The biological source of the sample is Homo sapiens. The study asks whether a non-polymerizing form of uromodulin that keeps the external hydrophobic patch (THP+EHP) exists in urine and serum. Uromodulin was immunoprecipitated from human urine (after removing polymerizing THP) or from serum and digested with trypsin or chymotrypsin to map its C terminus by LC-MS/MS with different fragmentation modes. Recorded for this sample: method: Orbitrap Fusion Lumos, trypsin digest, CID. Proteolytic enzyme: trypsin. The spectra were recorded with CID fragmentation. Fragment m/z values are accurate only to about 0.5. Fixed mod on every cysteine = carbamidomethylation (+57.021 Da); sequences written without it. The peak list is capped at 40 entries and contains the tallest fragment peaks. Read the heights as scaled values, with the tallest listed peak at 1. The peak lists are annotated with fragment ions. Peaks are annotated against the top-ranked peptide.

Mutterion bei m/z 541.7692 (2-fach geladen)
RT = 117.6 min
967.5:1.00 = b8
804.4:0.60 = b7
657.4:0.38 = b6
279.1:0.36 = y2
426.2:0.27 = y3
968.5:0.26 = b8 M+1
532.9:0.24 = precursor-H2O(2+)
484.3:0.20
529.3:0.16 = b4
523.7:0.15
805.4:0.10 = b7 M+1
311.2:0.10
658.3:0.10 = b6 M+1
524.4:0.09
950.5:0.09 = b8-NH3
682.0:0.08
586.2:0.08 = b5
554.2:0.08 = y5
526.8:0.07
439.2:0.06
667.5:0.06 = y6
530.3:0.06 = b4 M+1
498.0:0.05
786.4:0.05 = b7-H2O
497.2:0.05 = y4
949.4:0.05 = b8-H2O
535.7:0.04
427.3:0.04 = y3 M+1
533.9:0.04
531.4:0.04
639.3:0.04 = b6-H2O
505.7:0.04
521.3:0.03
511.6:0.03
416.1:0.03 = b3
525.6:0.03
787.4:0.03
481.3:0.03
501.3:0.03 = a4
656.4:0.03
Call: WTQLGAFYP
Confidence: very strong, 99%
Modifications: none
Formula: C54H71N11O13
Mass error: +0.5 ppm
Source protein: Lysosomal alpha-glucosidase (GAA, P10253)
Location: 661-669
Measured neutral mass: 1081.524 Da